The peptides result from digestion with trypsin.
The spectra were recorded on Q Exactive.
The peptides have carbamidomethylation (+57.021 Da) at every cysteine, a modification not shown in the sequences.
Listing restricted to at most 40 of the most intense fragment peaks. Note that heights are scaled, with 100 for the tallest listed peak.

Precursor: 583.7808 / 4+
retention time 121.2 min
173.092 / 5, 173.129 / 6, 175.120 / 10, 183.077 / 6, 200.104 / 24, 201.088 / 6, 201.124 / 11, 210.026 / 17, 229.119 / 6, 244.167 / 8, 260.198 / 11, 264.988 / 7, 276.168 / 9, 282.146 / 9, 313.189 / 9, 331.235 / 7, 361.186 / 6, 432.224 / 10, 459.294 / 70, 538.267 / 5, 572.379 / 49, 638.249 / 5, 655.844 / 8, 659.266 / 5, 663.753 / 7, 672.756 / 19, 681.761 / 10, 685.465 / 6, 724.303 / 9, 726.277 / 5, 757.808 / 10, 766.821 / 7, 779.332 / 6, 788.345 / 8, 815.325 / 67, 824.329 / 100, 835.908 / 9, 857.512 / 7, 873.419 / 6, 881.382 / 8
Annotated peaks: 260.198 y2 +LK, 331.235 y3 +A, 459.294 y5 +GA, 572.379 y6 +L, 685.465 y7 +I, 857.512 y9 +GD, 835.908 y18++, 201.088 b2 +EA, 183.077 b2-H2O, 282.146 b3-H2O, 173.092 a2, 200.104 int. GAA, 313.189 int. LGAA
ID: EAVAQYGSTDSGASLGDILGAALK and a calcium ion in place of two protons (+37.947 Da), position not fixed by the fragments
Confidence: tentative